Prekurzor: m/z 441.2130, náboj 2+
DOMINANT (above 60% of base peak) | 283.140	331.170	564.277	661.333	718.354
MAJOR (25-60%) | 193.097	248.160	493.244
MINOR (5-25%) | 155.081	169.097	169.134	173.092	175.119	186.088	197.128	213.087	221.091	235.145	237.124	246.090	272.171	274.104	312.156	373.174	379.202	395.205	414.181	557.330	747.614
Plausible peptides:
1. YGPANMTK (prob. 0.99)
Modifications: none
Mass error: +0.2 ppm
Explained intensity: 78%
Bonds covered: 6 of 7
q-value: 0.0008
Measured neutral mass: 880.411 Da
Stretches of unproven order: T7-K8
Explained peaks: int GP at 155.081 | int PA at 169.097 | int AN at 186.088 | a2+ at 193.097 | b2+ at 221.091 | int NM at 246.090 | y2+ at 248.160 | int PAN at 283.140 | y6++ at 331.170 | y3+ at 379.202 | int PANM at 414.181 | y4+ at 493.244 | y5+ at 564.277 | y6+ at 661.333 | y7+ at 718.354

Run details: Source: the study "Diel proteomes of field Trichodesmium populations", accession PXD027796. Peptides were generated by digestion with trypsin. Acquired on Q Exactive HF.